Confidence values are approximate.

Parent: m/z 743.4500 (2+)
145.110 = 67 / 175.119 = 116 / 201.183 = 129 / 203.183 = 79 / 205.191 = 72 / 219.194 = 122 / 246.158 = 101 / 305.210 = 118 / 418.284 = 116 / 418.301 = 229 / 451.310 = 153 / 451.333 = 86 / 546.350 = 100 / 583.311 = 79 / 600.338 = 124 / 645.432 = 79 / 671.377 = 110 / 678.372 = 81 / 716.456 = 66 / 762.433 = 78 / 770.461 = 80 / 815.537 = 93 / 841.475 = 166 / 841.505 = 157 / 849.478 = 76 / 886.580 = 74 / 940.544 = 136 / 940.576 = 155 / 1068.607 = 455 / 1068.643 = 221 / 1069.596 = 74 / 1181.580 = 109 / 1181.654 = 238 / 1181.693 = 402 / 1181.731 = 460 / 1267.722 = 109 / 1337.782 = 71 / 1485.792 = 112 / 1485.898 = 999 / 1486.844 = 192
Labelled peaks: 175.119: y1, 305.210: whole tag, 418.301: b1, 546.350: b2, 583.311: y5-NH3, 600.338: y5, 645.432: b3, 671.377: y6, 716.456: b4, 770.461: y7, 815.537: b5, 841.475: y8, 886.580: b6, 940.544: y9, 1068.607: y10, 1181.693: b9-NH3, 1485.898: parent
Ranked matches:
1) [+304.2054]-LQVAVAPNTLR, probability 99%
Calculated mass: 1484.8982 Da; Mass error: -8.6 ppm; Bonds covered: 7 of 10; Species: Felis catus; Measured neutral mass: 1484.885 Da

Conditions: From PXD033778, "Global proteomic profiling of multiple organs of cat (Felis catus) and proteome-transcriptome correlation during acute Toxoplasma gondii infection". Species: Felis catus. Recorded for this sample: time: 7 days post-infection. The protease used was trypsin. Spectrometer: TripleTOF 5600.